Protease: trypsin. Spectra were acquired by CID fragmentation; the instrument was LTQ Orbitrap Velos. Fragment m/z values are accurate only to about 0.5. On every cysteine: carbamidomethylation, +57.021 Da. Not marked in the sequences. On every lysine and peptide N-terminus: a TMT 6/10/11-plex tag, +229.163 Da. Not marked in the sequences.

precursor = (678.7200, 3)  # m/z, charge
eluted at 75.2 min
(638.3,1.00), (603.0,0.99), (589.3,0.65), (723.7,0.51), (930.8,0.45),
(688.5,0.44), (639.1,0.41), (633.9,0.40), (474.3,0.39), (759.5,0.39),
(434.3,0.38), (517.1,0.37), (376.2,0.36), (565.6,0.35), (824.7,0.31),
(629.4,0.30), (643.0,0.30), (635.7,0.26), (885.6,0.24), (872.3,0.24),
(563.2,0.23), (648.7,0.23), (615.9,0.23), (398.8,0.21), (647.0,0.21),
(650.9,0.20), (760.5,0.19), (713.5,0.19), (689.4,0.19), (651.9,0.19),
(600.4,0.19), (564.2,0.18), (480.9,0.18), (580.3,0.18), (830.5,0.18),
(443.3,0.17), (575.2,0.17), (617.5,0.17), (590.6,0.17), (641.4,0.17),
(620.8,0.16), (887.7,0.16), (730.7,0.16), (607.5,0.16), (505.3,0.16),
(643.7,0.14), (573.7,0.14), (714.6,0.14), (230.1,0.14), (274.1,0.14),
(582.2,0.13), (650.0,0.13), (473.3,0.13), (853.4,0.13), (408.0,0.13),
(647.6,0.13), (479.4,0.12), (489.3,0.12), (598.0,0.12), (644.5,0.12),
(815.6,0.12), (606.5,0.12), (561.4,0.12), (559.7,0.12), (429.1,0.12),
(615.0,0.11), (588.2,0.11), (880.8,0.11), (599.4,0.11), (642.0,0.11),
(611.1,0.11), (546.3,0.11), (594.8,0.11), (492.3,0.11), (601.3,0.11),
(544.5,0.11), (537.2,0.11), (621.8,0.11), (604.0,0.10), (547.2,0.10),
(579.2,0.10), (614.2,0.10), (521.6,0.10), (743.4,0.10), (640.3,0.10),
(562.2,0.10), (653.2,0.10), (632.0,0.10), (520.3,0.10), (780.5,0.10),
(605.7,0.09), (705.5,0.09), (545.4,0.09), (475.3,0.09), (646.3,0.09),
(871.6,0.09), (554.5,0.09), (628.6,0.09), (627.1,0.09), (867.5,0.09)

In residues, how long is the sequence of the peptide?
The peptide is 18 residues long.

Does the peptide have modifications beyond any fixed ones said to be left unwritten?
No modifications to list.

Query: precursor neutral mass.
Using (m/z − 1.00728) × 3, the mass is 2033.138 Da.

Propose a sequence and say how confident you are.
{"VASLLTAFDGAAVDSLVR": "high"}

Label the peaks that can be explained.
274.1 (y2) | 474.3 (y4) | 589.3 (y5) | 688.5 (y6) | 759.5 (y7) | 830.5 (y8) | 611.1 (y12^2) | 600.4 (b4) | 713.5 (b5) | 885.6 (b7) | 603.0 (b10^2) | 638.3 (b11^2) | 723.7 (b13^2) | 824.7 (b15^2) | 930.8 (b17^2) | 565.6 (b9-H2O^2) | 629.4 (b11-H2O^2) | 475.3 (y4 M+1) | 689.4 (y6 M+1) | 760.5 (y7 M+1)

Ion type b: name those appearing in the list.
b4, b5, b7, b10, b11, b13, b15 and b17.

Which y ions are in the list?
y2, y4, y5, y6, y7, y8 and y12.

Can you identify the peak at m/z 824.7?
mz=824.7; ion=b15^2; description=the first 15 residues (VASLLTAFDGAAVDS), charge 2+

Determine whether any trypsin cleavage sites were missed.
Count: 0.